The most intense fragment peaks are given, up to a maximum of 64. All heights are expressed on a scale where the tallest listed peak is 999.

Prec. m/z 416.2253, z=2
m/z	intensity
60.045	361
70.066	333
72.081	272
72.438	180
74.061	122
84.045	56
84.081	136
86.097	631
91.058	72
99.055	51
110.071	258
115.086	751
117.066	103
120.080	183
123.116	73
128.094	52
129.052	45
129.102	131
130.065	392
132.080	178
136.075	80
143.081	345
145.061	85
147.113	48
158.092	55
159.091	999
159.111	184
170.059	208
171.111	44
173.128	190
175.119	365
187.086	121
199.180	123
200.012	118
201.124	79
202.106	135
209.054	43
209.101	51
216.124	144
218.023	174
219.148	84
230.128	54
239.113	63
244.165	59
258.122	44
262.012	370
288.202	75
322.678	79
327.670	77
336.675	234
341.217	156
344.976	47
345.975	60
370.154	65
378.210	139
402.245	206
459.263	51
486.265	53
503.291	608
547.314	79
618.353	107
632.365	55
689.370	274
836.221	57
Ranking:
* AAWTNIR: almost certain
Modified residues: none
Chemical formula: C37H58N12O10
Matched intensity: 44%
Cleavages seen: 5 of 6
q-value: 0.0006
Protein match: Penicillin-binding protein 1A (mrcA, A0A0K2GID9)
Residues: 121-127
Organism: Nitrospira moscoviensis
Neutral mass: 830.436 Da
Peaks accounted for:
mz,ion
175.119,y1+
288.202,y2+
402.245,y3+
503.291,y4+
689.370,y5+
143.081,b2+
158.092,y1-NH3+
486.265,y4-NH3+
336.675,y5-NH3++
115.086,a2+
230.128,int(AW-CO)
258.122,int(AW)
74.061,immonium T
86.097,immonium L/I
159.091,immonium W

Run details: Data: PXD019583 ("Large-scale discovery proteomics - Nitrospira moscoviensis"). Organism of origin: Nitrospira moscoviensis. The sample: run type: fraction series; strain: M-1; genome: NZ_CP011801.1; material: cells; medium: NOB mineral salts medium with nitrite; setting: membrane bioreactor, steady state; extract: soluble protein fraction, high pH reversed-phase fractionated; fraction: high pH fraction 5. The digesting enzyme was trypsin. Run on Q Exactive.